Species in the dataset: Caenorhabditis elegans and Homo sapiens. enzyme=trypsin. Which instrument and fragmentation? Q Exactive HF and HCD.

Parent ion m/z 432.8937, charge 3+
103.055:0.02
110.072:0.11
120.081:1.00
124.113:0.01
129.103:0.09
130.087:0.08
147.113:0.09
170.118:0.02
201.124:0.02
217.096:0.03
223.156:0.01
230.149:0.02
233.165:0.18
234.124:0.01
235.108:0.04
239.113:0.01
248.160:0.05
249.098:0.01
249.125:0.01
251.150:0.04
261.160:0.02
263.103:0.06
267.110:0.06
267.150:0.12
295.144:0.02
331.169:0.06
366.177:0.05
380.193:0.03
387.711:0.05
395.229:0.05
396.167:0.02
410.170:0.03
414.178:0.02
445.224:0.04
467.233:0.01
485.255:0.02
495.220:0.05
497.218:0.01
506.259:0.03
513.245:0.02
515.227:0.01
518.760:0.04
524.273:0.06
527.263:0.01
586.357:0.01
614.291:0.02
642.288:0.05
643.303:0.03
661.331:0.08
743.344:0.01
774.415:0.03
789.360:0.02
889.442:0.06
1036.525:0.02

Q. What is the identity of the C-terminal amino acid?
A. Lysine [K].

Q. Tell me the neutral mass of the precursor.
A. 1295.659 Da, which is the difference m/z − 1.00728 multiplied by 3.

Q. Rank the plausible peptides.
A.
- LFFDLHEFTK 0.99

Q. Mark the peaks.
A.
120.081 → immonium F
233.165 → a2+
267.150 → internal FF-CO
110.072 → immonium H
147.113 → y1+
129.103 → y1-H2O+
661.331 → y5+
130.087 → y1-NH3+
524.273 → y4+
331.169 → y5++
267.110 → internal HE
889.442 → y7+
263.103 → internal FD
495.220 → internal DLHE
248.160 → y2+
395.229 → y3+
366.177 → internal DLH
387.711 → y6++
235.108 → internal FD-CO
518.760 → y8++
251.150 → internal LH
445.224 → y7++
774.415 → y6+
380.193 → internal LHE
410.170 → internal FFD
506.259 → y4-H2O+
414.178 → internal HEF
396.167 → internal HEF-H2O
230.149 → y2-H2O+
513.245 → internal FDLH
295.144 → internal FF
261.160 → b2+
239.113 → internal HE-CO
223.156 → internal LH-CO
527.263 → internal LHEF
249.098 → internal HE-H2O
515.227 → internal HEFT
249.125 → internal FT

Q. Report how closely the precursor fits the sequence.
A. The calculated m/z equals 432.8923; accordingly, the error equals +3.3 ppm.